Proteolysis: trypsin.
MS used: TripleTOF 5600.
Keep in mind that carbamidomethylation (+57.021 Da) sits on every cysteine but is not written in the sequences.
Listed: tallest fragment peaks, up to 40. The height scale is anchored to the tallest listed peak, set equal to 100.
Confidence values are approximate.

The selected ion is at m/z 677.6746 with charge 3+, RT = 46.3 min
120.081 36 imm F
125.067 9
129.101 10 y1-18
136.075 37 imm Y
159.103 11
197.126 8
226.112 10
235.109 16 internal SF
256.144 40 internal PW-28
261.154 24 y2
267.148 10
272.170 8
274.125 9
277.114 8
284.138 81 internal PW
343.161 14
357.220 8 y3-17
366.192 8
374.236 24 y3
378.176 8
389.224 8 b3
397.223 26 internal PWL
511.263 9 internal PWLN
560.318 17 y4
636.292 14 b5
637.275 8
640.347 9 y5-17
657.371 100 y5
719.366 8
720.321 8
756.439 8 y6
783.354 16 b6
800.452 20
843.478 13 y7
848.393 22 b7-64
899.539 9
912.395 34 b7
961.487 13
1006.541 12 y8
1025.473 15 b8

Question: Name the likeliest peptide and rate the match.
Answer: KM(+15.99)LCSFEIYSVPWLNK
Match probability: 99%